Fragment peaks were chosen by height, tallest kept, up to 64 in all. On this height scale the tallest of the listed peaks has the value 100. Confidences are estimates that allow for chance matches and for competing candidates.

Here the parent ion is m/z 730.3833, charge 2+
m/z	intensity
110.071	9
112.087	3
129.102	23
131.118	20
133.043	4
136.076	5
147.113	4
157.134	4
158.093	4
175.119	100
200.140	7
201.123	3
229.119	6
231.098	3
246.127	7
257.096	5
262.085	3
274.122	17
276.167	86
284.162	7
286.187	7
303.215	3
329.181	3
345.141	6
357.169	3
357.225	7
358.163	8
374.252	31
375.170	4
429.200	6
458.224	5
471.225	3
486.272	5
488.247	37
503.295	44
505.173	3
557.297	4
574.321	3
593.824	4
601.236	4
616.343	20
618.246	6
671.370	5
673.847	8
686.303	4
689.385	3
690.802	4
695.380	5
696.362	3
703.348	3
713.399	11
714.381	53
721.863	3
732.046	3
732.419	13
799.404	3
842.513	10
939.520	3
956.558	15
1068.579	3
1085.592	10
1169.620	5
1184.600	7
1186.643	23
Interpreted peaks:
m/z 175.119: y1
m/z 276.167: y2
m/z 488.247: y4
m/z 616.343: y5
m/z 842.513: y7
m/z 956.558: y8
m/z 1085.592: y9
m/z 1186.643: y10
m/z 593.824: y10++
m/z 673.847: y11++
m/z 274.122: b2
m/z 375.170: b3
m/z 1184.600: b10
m/z 158.093: y1-NH3
m/z 471.225: y4-NH3
m/z 939.520: y8-NH3
m/z 1068.579: y9-NH3
m/z 1169.620: y10-NH3
m/z 246.127: a2
m/z 721.863: p-NH3++
m/z 231.098: internal TE
m/z 262.085: internal C[+57.0215]T
m/z 345.141: internal TEN
m/z 458.224: internal TENL
m/z 505.173: internal C[+57.0215]TEN
m/z 112.087: R-NH3 immonium
m/z 133.043: C(cam) immonium
ID: LC[+57.0215]TENLLKPDTR [high, 99%]
Monoisotopic mass: 1458.7501 Da | Mass error: +1.4 ppm | Bond coverage: 9 of 11 | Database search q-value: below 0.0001 | Protein: Integrin beta-4 (ITGB4, P16144) | Location: 827-838 | Measured neutral mass: 1458.752 Da | Order taken from the database: P9-D10

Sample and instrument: Taxonomy: Homo sapiens. Experimental condition: material: integrin adhesion complexes from keratinocytes; time: 72 h culture; extract: DTBP-crosslinked integrin adhesion complex isolation, in-gel trypsin digestion. enzyme=trypsin. Recorded on Q Exactive HF.